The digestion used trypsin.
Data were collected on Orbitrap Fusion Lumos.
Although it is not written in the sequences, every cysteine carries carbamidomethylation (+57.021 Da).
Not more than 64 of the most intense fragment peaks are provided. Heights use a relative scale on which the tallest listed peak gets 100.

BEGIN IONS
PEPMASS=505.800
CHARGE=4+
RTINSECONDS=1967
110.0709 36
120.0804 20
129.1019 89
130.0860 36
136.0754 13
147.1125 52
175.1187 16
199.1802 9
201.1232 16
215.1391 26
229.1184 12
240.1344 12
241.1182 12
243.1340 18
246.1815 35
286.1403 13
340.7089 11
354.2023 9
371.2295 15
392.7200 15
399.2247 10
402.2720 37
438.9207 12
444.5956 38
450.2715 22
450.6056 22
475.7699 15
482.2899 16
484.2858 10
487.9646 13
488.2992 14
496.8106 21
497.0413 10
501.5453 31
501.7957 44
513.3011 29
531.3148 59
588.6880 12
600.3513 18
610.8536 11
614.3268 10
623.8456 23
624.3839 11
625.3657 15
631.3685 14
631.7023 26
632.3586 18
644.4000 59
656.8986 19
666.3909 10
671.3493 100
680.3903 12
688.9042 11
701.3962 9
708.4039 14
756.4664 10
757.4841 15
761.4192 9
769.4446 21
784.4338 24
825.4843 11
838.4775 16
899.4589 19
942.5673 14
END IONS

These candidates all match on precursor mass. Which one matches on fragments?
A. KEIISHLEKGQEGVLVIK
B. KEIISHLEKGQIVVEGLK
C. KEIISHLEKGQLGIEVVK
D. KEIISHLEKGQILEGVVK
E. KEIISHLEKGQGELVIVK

Candidate D, KEIISHLEKGQILEGVVK. Number of matched b and y ions: 12 for A, 14 for B, 16 for C, 18 for D and 13 for E.

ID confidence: almost certain, 99%
What each peak is:
* 147.1125 = y1
* 246.1815 = y2
* 402.2720 = y4
* 531.3148 = y5
* 644.4000 = y6
* 757.4841 = y7
* 942.5673 = y9
* 600.3513 = y11 2+
* 656.8986 = y12 2+
* 825.4843 = y15 2+
* 631.3685 = y17 3+
* 371.2295 = b3
* 708.4039 = b6
* 475.7699 = b8 2+
* 632.3586 = b11 2+
* 688.9042 = b12 2+
* 838.4775 = b15 2+
* 625.3657 = b17 3+
* 129.1019 = y1-H2O
* 130.0860 = y1-NH3
* 513.3011 = y5-H2O
* 240.1344 = b2-H2O
* 241.1182 = b2-NH3
* 354.2023 = b3-NH3
* 623.8456 = b11-NH3 2+
* 680.3903 = b12-NH3 2+
* 501.5453 = precursor-NH3 4+
* 201.1232 = int IS
* 215.1391 = int EI-CO
* 243.1340 = int EI
* 286.1403 = int EGV
* 399.2247 = int LEGV
* 110.0709 = immonium H
* 501.7957 = precursor-NH3 4+ 13C
* 631.7023 = y17 3+ 13C